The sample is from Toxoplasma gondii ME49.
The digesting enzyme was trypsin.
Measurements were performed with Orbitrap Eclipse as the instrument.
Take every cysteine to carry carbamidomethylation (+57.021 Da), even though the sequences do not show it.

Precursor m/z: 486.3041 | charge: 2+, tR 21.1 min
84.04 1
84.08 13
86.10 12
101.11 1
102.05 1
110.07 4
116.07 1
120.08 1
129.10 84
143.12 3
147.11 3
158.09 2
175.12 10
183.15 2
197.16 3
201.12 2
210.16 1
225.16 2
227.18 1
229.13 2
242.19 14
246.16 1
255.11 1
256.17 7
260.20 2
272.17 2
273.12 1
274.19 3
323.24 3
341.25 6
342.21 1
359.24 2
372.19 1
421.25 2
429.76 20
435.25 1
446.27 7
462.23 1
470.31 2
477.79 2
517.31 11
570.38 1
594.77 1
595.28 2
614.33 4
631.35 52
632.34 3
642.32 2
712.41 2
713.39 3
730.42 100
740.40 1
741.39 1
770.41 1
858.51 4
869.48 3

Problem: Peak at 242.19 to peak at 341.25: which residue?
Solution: The peaks are 99.06 apart, matching valine (V) with residue mass 99.07.

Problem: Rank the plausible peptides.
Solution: LKVNASLAR
Confidence: secure, 99%

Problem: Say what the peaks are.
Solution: 730.42 y7, 631.35 y6, 429.76 y8++, 242.19 b2, 84.08 K-NH3 immonium, 86.10 L/I immonium, 517.31 y5, 175.12 y1, 446.27 y4, 341.25 b3, 858.51 y8, 614.33 y6-NH3, 713.39 y7-NH3, 323.24 b3-H2O, 421.25 y8-NH3++, 712.41 y7-H2O, 225.16 b2-NH3, 359.24 y3, 229.13 y2-NH3, 201.12 internal-SL, 477.79 precursor-NH3++, 158.09 y1-NH3, 342.21 y3-NH3, 246.16 y2, 255.11 internal-NAS-H2O, 372.19 internal-VNAS, 273.12 internal-NAS, 101.11 K immonium

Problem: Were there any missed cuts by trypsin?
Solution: 1; cleavage was missed after K2.